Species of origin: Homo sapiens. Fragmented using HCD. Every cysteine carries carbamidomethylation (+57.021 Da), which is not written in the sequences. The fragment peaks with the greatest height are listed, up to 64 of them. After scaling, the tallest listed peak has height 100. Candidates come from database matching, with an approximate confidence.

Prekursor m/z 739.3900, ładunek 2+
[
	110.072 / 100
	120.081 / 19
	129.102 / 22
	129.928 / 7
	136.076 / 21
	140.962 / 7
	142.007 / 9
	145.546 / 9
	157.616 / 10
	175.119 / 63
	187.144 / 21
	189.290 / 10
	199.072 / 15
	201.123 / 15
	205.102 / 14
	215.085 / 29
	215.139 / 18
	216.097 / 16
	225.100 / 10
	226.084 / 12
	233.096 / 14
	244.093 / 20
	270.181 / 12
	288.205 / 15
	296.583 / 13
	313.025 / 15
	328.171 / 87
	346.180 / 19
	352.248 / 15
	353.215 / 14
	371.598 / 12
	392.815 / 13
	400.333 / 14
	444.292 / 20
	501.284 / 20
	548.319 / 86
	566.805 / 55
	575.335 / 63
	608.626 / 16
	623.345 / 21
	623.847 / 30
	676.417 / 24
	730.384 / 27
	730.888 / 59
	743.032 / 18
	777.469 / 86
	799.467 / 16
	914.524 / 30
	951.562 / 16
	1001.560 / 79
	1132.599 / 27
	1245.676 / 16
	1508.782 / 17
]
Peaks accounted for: 175.119 [y1] | 288.205 [y2] | 548.319 [y4] | 676.417 [y5] | 777.469 [y6] | 914.524 [y7] | 1001.560 [y8] | 501.284 [y8(2+)] | 1132.599 [y9] | 566.805 [y9(2+)] | 1245.676 [y10] | 623.345 [y10(2+)] | 233.096 [b2] | 346.180 [b3] | 215.085 [b2-18] | 328.171 [b3-18] | 205.102 [a2] | 730.384 [prec-18(2+)] | 187.144 [int(TL-28)] | 215.139 [int(TL)] | 225.100 [int(SH)] | 110.072 [immonium H] | 136.076 [immonium Y] | 623.847 [y10(2+) M+1]
Top hit: MTLMSHTKPYIR, probability 0.99
Molecular formula: C65H108N18O17S2; Mass error: +5.0 ppm; Intensity explained: 64%; Bond coverage: 9 of 11; Source protein: AP-3 complex subunit delta-1 (AP3D1, O14617); Protein positions: 152-163; Organism: Homo sapiens